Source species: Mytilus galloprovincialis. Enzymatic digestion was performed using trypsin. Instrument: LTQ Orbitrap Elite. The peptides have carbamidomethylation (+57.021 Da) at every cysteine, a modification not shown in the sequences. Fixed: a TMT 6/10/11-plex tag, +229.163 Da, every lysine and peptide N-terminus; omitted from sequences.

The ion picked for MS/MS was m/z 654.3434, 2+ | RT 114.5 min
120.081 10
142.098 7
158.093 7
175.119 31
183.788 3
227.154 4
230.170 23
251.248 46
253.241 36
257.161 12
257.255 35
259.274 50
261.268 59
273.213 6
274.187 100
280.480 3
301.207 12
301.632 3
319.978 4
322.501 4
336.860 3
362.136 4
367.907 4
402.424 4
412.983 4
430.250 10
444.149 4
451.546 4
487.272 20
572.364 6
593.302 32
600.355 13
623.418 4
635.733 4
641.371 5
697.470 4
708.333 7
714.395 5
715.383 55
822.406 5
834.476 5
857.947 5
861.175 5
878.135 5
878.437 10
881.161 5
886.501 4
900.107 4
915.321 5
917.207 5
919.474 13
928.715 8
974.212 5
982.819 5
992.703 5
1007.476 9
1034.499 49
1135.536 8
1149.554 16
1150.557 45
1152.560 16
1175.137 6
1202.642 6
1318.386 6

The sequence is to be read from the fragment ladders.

The precursor m/z of 654.3434 at charge 2+ translates to a neutral mass of 1306.672 Da.

Starting from water plus a proton (19.018), the y series reads from the C-terminus:
y1 175.119: +156.101 = R
y2 274.187: +99.068 = V
y? 593.302: +319.115 = residues not identified by this step
y? 708.333: +115.031 = D
y? 878.437: +170.104 = possibly A + V, or G + L/I
y? 1007.476: +129.039 = E
Difference between MH+ and the last y ion: 300.20 = A with the terminal +229.16

b series, N-terminal residue first, counted from a proton (1.007):
b1 301.207: +300.200 = A with the terminal +229.16
b2 430.250: +129.043 = E
b3 487.272: +57.022 = G
b4 600.355: +113.083 = L/I
b5 715.383: +115.028 = D
b7 919.474: +204.091 = possibly F + G
b8 1034.499: +115.025 = D
Going from the last b ion to the whole peptide (MH+ minus water): 255.17 = possibly R + V

These singly charged ions give only part of the sequence: AEGLD{204.091}DVR. L stands for leucine or isoleucine, which have the same mass.

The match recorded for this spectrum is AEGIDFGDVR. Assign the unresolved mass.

Gap 204.091 -> FG (204.090)
Its calculated mass is 1306.672 Da, and the precursor gives 1306.672.

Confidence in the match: very high
Fragment matches: 120.081 Imm-F, 158.093 y(1)-17, 175.119 y(1), 230.170 tag ion, 257.161 y(2)-17, 273.213 a(1), 274.187 y(2), 301.207 b(1), 430.250 b(2), 487.272 b(3), 572.364 a(4), 593.302 y(5), 600.355 b(4), 708.333 y(6), 715.383 b(5), 878.437 y(8), 919.474 b(7), 1007.476 y(9), 1034.499 b(8)